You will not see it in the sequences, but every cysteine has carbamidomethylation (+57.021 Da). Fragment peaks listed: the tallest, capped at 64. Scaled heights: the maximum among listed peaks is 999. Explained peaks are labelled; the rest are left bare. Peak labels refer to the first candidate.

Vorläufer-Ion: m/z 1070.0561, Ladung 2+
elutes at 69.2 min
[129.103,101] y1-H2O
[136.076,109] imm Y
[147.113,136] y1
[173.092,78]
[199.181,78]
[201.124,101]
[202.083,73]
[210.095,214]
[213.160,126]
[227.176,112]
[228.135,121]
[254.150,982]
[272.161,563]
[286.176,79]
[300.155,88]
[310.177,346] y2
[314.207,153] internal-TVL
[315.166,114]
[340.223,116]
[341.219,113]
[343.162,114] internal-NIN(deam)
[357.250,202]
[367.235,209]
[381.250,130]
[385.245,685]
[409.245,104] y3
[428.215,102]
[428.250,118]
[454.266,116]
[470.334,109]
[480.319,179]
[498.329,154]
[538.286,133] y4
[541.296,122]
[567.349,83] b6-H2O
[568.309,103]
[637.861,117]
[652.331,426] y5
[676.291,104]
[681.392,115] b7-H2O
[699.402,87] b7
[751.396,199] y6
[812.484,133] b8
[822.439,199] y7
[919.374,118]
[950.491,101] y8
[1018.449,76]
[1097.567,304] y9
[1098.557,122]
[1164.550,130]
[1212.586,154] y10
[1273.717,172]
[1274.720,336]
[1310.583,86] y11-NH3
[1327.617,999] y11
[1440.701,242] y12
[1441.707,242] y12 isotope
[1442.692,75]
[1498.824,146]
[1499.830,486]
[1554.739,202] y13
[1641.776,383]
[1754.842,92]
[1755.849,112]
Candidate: TTVLLGNIN(deam)DFQAVNEVYK (90%); alternatively TTVLGLNIN(deam)DFQAVNEVYK (10%)
The order of two neighbouring residues is in doubt.
Modified residues: deamidation on N9; Precursor mass error: +3.8 ppm; Explained intensity: 38%; Cleavages seen: 13 of 18; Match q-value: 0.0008; Protein: 2-iminobutanoate/2-iminopropanoate deaminase-like isoform X2 (LOC116288938, A0A6P8HGF7); Neutral mass: 2138.098 Da

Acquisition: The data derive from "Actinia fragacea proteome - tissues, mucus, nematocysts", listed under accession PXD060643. Sampled organism(s): Actinia fragacea. Experimental condition: extract: SDT buffer protein extract, trypsin digest. The protease used was trypsin. Instrument = Q Exactive HF; fragmentation = HCD.